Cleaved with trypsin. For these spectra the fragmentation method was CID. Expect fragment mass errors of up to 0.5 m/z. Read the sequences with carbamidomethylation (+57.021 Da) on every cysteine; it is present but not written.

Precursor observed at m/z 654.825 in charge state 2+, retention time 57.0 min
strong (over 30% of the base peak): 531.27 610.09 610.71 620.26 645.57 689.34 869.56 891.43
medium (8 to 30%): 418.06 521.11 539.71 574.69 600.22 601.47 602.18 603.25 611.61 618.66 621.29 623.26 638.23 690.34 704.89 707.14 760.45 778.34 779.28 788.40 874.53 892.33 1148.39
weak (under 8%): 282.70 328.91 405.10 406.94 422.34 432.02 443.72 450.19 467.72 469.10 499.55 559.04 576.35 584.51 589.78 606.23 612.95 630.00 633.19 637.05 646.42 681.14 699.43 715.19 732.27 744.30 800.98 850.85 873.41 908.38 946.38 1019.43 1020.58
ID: FQSSAVSALQEAA (99%)
Elemental formula: C56H89N15O21
Theoretical neutral mass: 1307.6357 Da
Matched intensity: 52%
Cleavages seen: 9 of 12
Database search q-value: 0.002
Residues the ladder does not order: F1-S3
Peak annotations: 418.06 -> y4, 450.19 -> b4, 521.11 -> b5, 531.27 -> y5, 602.18 -> y6, 603.25 -> b6-17, 620.26 -> b6, 621.29 -> b6 M+1, 645.57 -> p-18(2+), 689.34 -> y7, 690.34 -> y7 M+1, 707.14 -> b7, 778.34 -> b8, 779.28 -> b8 M+1, 788.40 -> y8, 873.41 -> b9-18, 891.43 -> b9, 892.33 -> b9 M+1, 946.38 -> y10, 1019.43 -> b10, 1148.39 -> b11